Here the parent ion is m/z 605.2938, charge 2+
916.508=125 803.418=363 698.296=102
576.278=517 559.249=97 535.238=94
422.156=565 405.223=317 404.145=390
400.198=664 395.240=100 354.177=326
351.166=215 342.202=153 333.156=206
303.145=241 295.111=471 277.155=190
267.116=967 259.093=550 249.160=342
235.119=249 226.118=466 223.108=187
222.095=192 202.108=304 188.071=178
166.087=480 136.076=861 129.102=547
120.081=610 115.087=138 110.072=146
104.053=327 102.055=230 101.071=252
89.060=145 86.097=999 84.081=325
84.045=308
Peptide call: EEYLVPQQGF, 0.99
Modified residues: none | Precursor mass error: +1.4 ppm | Backbone bonds with an ion: 7 of 9 | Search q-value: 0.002 | Source protein: Receptor tyrosine-protein kinase erbB-2 (ERBB2, P04626) | Residues: 1021-1030
Explained peaks:
916.508=125 [?] 803.418=363 [?] 698.296=102 [?]
576.278=517 [y5] 559.249=97 [y5-NH3] 535.238=94 [b4]
422.156=565 [b3] 405.223=317 [?] 404.145=390 [b3-H2O]
400.198=664 [?] 395.240=100 [?] 354.177=326 [internal PQQ]
351.166=215 [y3] 342.202=153 [?] 333.156=206 [y3-H2O]
303.145=241 [?] 295.111=471 [?] 277.155=190 [internal YL]
267.116=967 [?] 259.093=550 [b2] 249.160=342 [internal YL-CO]
235.119=249 [?] 226.118=466 [internal PQ] 223.108=187 [y2]
222.095=192 [?] 202.108=304 [?] 188.071=178 [?]
166.087=480 [y1] 136.076=861 [imm Y] 129.102=547 [?]
120.081=610 [imm F] 115.087=138 [?] 110.072=146 [?]
104.053=327 [?] 102.055=230 [a1] 101.071=252 [imm Q]
89.060=145 [?] 86.097=999 [imm L/I] 84.081=325 [?]
84.045=308 [imm E-H2O]

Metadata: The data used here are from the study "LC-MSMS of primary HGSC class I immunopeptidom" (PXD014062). Taxon: Homo sapiens. Conditions of this sample: material: ovarian tumor tissue; clinical group: high-grade serous ovarian carcinoma; extract: MHC class I immunoprecipitated peptides (W6/32). Peptides analyzed as is, no protease digest. Instrument for these spectra: Q Exactive HF.